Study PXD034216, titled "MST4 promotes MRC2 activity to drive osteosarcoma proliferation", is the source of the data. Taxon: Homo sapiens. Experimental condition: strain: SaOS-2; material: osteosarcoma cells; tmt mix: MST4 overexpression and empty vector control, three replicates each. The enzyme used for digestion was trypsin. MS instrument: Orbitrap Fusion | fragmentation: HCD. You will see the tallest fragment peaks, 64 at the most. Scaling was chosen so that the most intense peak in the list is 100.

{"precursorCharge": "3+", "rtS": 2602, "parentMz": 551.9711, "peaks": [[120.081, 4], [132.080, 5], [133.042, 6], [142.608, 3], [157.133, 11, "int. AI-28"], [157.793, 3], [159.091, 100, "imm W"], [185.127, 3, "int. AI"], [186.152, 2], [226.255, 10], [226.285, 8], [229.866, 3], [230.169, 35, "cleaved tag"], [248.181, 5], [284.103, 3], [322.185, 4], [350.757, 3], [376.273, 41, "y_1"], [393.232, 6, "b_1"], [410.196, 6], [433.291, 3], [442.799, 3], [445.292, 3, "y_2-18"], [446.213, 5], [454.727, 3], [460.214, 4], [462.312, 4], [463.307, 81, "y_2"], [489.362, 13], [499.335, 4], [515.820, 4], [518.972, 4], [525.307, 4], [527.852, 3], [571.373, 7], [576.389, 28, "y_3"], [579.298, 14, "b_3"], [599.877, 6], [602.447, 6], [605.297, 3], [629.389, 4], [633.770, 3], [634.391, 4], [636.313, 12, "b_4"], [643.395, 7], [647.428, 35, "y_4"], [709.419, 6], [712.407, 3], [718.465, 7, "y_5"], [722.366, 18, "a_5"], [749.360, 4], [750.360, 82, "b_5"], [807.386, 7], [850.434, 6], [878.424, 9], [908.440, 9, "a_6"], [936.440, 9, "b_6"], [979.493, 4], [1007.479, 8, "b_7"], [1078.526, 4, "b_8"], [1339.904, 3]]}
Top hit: (tmt)-YGEGNWAAISK(tmt) - 0.99
Modifications: a TMT 6/10/11-plex tag on the N-terminus and a TMT 6/10/11-plex tag on K11
Calculated monoisotopic mass: 1652.8928 Da
Share of listed intensity explained: 72%
Bonds covered: 9 of 10
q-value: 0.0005
Organism: Homo sapiens
Neutral mass: 1652.891 Da